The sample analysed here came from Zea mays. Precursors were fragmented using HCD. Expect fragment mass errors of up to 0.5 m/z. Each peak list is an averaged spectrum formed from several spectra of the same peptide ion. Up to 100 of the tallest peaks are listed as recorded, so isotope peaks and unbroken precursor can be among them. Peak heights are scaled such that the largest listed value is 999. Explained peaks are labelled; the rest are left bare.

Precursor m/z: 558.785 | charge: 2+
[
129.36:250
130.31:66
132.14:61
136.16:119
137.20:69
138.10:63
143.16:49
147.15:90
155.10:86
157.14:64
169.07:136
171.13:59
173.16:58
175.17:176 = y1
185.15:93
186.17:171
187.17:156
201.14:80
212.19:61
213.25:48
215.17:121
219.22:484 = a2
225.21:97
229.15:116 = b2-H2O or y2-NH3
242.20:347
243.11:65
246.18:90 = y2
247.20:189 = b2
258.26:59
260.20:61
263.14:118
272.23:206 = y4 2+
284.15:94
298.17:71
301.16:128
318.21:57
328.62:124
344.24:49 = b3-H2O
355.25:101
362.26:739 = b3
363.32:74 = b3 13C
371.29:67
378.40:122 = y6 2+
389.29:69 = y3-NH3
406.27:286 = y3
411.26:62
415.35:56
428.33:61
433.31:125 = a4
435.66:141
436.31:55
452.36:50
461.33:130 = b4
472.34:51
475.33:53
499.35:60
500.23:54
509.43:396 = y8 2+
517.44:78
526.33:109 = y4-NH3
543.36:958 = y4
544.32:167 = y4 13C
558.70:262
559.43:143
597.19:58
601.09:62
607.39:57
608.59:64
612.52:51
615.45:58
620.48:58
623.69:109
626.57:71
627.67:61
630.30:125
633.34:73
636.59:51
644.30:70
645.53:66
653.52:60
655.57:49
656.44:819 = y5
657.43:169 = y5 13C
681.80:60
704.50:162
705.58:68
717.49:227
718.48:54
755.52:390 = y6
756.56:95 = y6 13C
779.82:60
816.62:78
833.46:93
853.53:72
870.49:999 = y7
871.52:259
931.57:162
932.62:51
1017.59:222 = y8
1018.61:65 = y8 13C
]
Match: VFDVIHC[Carbamidomethyl]AR
Estimated probability: 99%
Mods: carbamidomethylation on C7
Chemical formula: C49H77N15O13S
Intensity explained: 51%
Bonds covered: 8 of 8
Stretches of unproven order: none